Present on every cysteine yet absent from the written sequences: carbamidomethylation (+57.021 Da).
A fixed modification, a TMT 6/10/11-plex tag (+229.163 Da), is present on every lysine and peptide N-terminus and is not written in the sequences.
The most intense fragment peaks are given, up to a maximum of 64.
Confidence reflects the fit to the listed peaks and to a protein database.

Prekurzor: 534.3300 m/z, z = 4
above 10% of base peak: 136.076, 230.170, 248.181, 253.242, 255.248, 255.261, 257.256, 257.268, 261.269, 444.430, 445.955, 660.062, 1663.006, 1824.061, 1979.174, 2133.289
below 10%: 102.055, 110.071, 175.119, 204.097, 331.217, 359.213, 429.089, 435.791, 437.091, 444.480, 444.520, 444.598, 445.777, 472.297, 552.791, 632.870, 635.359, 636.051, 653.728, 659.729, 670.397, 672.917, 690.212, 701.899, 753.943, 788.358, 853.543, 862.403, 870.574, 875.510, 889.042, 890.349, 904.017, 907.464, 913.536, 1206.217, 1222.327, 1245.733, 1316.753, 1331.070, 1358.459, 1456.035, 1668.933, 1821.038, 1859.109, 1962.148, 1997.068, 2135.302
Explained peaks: 175.119: y1 +R | 870.574: y6 | 435.791: y6²⁺ | 1663.006: y11 | 359.213: b1 +E | 472.297: b2 +L | 635.359: b3 +Y | 632.870: b7²⁺ | 853.543: y6-NH3 | 331.217: a1 | 102.055: E immonium | 136.076: Y immonium | 230.170: tag ion
Matches:
* ELYGQSKPLKGAR [0.90]
Modifications: only the fixed ones; Molecular formula: C88[13C]12H167N22[15N]3O25; Theoretical neutral mass: 2133.2879 Da; Backbone bonds with an ion: 5 of 12; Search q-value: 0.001; Observed mass: 2133.291 Da; Order taken from the database: G4-K7, P8-A12

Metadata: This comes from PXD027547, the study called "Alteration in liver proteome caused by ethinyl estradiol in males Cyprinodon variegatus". The biological source of the sample is Cyprinodon variegatus. Cleaved with trypsin. The instrument in this experiment was LTQ Orbitrap Elite.